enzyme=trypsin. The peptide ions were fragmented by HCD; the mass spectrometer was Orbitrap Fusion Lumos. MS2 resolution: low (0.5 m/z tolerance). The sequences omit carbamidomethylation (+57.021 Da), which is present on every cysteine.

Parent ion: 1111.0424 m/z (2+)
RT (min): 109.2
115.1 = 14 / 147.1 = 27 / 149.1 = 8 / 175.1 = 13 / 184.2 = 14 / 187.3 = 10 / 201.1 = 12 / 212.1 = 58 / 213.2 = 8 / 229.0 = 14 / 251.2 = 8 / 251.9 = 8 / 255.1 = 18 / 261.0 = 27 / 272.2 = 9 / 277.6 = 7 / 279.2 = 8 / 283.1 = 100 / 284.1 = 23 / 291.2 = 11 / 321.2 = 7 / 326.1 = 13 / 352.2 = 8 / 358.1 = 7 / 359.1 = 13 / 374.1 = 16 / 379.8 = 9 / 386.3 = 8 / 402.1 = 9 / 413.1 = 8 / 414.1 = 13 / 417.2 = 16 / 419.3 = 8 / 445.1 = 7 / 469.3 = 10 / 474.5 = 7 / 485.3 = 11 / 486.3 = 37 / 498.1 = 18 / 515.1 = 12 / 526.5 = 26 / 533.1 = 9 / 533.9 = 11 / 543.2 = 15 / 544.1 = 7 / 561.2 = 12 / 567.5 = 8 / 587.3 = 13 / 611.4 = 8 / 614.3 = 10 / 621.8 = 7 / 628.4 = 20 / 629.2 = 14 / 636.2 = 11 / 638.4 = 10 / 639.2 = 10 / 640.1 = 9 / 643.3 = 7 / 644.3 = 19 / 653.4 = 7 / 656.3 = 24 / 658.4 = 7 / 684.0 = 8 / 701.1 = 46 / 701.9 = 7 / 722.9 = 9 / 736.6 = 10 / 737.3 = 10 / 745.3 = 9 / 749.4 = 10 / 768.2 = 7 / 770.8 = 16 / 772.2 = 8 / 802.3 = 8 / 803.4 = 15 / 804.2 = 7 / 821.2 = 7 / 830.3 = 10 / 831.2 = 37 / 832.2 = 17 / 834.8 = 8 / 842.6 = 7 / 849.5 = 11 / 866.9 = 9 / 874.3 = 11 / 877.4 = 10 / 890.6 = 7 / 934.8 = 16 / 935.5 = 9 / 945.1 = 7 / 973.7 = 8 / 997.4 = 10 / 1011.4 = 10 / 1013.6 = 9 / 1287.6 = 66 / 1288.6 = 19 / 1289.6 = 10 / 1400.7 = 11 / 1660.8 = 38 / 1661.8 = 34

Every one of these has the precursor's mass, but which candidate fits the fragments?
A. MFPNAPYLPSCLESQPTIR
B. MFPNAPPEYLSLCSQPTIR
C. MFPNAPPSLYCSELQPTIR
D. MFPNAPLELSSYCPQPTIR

A

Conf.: 0.99
Annotated peaks:
175.1 → y1
486.3 → y4
614.3 → y5
830.3 → y7
1287.6 → y11
644.3 → y11 2+
1400.7 → y12
701.1 → y12 2+
1660.8 → y14
831.2 → y14 2+
279.2 → b2
561.2 → b5
658.4 → b6
821.2 → b7
469.3 → y4-NH3
261.0 → b2-H2O
358.1 → b3-H2O
543.2 → b5-H2O
803.4 → b7-H2O
1013.6 → b9-H2O
251.2 → a2
1288.6 → y11 13C
1661.8 → y14 13C